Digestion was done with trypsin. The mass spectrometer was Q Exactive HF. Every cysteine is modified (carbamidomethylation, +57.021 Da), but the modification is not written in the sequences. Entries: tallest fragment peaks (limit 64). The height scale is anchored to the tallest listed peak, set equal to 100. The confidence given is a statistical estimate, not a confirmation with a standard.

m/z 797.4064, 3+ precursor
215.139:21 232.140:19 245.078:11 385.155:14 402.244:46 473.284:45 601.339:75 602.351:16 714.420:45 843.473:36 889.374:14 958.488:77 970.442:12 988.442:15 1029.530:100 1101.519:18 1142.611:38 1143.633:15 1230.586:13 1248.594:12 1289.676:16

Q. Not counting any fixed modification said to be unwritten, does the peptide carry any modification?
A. Modifications to report: none.

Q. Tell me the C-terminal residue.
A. R, that is, arginine.

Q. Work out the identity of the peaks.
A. 215.139: a2 | 232.140: y2 | 245.078: int(DE) | 385.155: b3-H2O | 402.244: y4 | 473.284: y5 | 601.339: y6 | 714.420: y7 | 843.473: y8 | 889.374: b7 | 958.488: y9 | 970.442: b8-H2O | 988.442: b8 | 1029.530: y10 | 1101.519: b9 | 1142.611: y11 | 1230.586: b10-H2O | 1248.594: b10 | 1289.676: y12

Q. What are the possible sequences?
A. EICDEKNVLFIADEIQAGLGR
Certainty: very strong, 99%
Other possibilities: none

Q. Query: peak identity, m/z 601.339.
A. m/z 601.339 = y6; the last 6 residues (QAGLGR), charge 1+.

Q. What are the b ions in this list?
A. b7, b8, b9 and b10.

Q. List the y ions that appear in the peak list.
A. y2, y4, y5, y6, y7, y8, y9, y10, y11 and y12.

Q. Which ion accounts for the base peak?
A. The annotation at m/z 1029.530 is y10, which stands for the last 10 residues (ADEIQAGLGR), charge 1+.